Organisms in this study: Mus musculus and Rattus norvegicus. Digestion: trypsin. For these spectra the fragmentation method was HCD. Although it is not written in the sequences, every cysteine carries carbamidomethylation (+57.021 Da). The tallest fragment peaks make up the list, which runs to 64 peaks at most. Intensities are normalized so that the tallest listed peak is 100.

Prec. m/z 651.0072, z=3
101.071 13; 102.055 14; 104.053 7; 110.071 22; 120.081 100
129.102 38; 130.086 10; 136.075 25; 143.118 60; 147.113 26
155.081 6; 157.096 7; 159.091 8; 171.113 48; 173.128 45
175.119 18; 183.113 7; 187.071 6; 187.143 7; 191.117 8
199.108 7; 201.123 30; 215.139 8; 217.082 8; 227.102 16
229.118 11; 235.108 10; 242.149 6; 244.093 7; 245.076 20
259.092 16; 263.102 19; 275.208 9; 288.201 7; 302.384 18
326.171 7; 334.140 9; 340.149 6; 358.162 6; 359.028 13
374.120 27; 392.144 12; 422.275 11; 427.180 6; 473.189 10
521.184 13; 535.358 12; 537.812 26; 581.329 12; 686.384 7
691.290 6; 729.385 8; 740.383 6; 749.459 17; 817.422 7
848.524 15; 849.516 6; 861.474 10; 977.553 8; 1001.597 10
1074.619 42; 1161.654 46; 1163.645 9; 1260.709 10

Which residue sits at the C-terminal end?
K = lysine.

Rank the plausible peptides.
VAFDEEVSPEVVDIFKK, 99%

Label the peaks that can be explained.
102.055 → imm E
120.081 → imm F
129.102 → y1-H2O
130.086 → y1-NH3
143.118 → a2
147.113 → y1
171.113 → b2
199.108 → int. PE-CO
201.123 → int. EV-CO
217.082 → int. DE-CO
227.102 → int. PE
229.118 → int. EV
235.108 → int. FD-CO
245.076 → int. DE
259.092 → int. EE
263.102 → int. FD
275.208 → y2
326.171 → int. PEV
334.140 → int. AFD
340.149 → int. EEV-H2O
358.162 → int. EEV
374.120 → int. DEE
392.144 → int. FDE
422.275 → y3
473.189 → int. DEEV
521.184 → int. FDEE
535.358 → y4
537.812 → y9 2+
581.329 → y10 2+
686.384 → y12-H2O 2+
691.290 → b6
749.459 → y6
817.422 → y14 2+
848.524 → y7
849.516 → y7 M+1
1074.619 → y9
1161.654 → y10
1260.709 → y11

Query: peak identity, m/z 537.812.
Assignment for m/z 537.812: y9 2+, i.e. the last 9 residues (PEVVDIFKK), charge 2+.